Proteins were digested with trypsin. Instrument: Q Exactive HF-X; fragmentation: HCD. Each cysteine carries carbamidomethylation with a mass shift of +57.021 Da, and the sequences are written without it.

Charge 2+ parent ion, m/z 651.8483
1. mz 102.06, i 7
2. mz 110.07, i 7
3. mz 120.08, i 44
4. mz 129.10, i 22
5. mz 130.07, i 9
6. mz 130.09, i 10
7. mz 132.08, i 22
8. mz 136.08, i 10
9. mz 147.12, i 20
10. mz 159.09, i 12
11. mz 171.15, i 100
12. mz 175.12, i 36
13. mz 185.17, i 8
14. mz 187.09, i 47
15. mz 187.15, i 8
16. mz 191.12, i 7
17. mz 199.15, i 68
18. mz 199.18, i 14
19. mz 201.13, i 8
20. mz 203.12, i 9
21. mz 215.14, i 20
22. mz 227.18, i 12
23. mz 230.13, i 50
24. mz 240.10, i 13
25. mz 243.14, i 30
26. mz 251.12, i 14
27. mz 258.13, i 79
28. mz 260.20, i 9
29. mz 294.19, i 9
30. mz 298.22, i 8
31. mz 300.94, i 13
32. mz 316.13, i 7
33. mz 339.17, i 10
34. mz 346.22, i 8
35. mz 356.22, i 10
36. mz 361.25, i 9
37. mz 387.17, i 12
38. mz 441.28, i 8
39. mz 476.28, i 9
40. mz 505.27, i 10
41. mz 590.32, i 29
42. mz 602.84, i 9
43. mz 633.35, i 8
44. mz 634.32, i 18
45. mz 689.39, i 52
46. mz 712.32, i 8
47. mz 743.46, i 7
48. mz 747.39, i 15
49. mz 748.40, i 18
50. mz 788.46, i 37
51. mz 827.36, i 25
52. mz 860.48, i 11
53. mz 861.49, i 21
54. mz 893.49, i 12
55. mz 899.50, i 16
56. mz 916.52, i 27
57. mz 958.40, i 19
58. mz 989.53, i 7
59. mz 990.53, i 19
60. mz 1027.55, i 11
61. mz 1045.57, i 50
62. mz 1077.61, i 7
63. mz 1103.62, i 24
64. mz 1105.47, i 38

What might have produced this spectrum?
AWEQVVNDTLK
Reliability: high, 99%
Other possibilities: n/a

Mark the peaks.
102.06 [E immonium], 129.10 [y(1)-18], 130.09 [y(1)-17], 147.12 [y(1)], 159.09 [W immonium], 230.13 [a(2)], 258.13 [b(2)], 260.20 [y(2)], 361.25 [y(3)], 387.17 [b(3)], 476.28 [y(4)], 590.32 [y(5)], 689.39 [y(6)], 788.46 [y(7)], 899.50 [y(8)-17], 916.52 [y(8)], 1027.55 [y(9)-18], 1045.57 [y(9)]
Probably co-isolated: VVIEIIETEQK (2+), giving 199.15 [b(2)], 441.28 [b(4)], 505.27 [y(4)], 634.32 [y(5)], 860.48 [y(7)], 989.53 [y(8)]